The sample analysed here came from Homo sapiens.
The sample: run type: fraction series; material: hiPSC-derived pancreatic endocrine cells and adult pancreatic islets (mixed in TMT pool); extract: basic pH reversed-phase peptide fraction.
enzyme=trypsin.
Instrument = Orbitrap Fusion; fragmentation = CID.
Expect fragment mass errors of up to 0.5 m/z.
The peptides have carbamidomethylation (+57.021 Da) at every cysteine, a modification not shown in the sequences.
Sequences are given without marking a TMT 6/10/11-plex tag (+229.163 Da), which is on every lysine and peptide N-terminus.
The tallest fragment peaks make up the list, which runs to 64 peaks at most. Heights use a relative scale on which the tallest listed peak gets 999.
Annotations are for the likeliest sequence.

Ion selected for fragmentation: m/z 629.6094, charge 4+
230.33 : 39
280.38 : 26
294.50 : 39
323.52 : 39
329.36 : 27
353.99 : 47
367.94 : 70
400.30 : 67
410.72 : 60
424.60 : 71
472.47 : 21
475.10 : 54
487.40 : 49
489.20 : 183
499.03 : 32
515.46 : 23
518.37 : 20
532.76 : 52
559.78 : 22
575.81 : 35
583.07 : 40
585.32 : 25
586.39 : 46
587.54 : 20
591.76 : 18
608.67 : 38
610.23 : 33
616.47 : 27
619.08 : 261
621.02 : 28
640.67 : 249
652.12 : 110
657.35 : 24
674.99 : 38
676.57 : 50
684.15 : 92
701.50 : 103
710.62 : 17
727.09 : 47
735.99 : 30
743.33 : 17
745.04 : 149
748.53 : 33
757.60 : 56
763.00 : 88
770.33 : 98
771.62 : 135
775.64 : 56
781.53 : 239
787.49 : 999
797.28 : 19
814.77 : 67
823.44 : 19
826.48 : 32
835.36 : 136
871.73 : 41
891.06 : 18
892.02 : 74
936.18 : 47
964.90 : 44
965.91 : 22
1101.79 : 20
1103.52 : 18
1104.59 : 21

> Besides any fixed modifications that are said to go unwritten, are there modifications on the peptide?
No.

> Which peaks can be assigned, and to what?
{"y8++": 619.08, "y9++ +D": 676.57, "y10++ +T": 727.09, "y11++ +S": 770.33, "y12++ +E": 835.36, "b4++": 489.20, "b7++ +STD": 640.67, "b8++ +S": 684.15, "b12++": 936.18, "b14+++ +LK": 781.53}

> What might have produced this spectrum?
#1 KFLESTDSFNNELKR (very strong)

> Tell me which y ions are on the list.
y8, y9, y10, y11 and y12.